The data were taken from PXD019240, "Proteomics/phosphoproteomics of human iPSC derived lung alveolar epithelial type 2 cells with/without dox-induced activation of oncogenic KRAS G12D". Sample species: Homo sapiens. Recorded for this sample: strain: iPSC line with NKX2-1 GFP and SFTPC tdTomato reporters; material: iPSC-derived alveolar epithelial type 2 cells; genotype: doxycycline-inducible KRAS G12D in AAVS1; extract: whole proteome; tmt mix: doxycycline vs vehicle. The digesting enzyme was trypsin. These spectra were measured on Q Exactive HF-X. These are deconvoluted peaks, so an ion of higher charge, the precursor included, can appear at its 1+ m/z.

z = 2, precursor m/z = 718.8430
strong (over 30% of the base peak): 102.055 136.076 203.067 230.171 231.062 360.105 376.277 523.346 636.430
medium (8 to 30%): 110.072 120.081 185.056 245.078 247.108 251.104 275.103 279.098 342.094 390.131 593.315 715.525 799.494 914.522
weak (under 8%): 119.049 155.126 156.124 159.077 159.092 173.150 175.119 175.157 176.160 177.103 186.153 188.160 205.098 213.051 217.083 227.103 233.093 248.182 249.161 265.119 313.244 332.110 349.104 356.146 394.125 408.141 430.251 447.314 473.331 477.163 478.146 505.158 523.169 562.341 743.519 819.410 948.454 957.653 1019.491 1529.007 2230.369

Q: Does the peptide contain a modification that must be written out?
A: Yes, it is modified: a TMT 6/10/11-plex tag on K9.

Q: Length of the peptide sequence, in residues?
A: 9 residues.

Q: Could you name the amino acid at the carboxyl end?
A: Lysine (K)

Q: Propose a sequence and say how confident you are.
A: DDEYDYLFK[TMT6plex]
Chance of being right: 0.99

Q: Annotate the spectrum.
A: 523.346 is y2, 230.171 is cleaved tag, 136.076 is immonium Y, 231.062 is b2, 376.277 is y1, 636.430 is y3, 360.105 is b3, 203.067 is a2, 102.055 is immonium E, 799.494 is y4, 279.098 is int(YD), 120.081 is immonium F, 245.078 is int(DE), 251.104 is int(YD-CO), 914.522 is y5, 390.131 is int(DEY-H2O), 342.094 is b3-H2O, 408.141 is int(DEY), 332.110 is a3, 217.083 is int(DE-CO), 213.051 is b2-H2O, 505.158 is b4-H2O, 523.169 is b4

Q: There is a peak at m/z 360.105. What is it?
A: The peak at m/z 360.105 is assigned to b3, which represents the first 3 residues (DDE), charge 1+.